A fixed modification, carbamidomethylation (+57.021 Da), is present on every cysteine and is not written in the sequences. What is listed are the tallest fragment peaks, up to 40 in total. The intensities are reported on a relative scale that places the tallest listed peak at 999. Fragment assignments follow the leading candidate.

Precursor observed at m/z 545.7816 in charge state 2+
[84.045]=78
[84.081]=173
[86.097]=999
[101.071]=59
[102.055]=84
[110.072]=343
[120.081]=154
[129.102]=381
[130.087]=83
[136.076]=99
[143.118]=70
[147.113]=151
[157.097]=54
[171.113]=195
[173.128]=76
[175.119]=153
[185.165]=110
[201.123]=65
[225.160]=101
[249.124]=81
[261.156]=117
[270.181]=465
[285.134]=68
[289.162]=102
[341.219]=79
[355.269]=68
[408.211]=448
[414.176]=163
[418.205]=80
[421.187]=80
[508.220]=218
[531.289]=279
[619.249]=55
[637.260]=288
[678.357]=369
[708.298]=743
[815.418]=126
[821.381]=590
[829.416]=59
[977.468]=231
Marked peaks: 147.113 (y1), 261.156 (y3), 421.187 (y4), 508.220 (y5), 637.260 (y6), 708.298 (y7), 821.381 (y8), 977.468 (y10), 171.113 (b2), 270.181 (b3), 129.102 (y1-H2O), 130.087 (y1-NH3), 619.249 (y6-H2O), 143.118 (a2), 157.097 (int(GV)), 341.219 (int(GVLA)), 84.045 (imm. E-H2O), 84.081 (imm. K-NH3), 86.097 (imm. L/I), 102.055 (imm. E)
Top hit: LGVLAESCGGK, 99%
PTMs: only the fixed ones | Formula: C45H79N13O16S | Monoisotopic mass: 1089.5488 Da | Bond coverage: 9 of 10 | Protein match: Threonine--tRNA ligase, mitochondrial (TARS2, Q9BW92) | Protein positions: 596-606 | Neutral mass: 1089.549 Da

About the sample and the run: Sample from Homo sapiens. Fragmentation = HCD.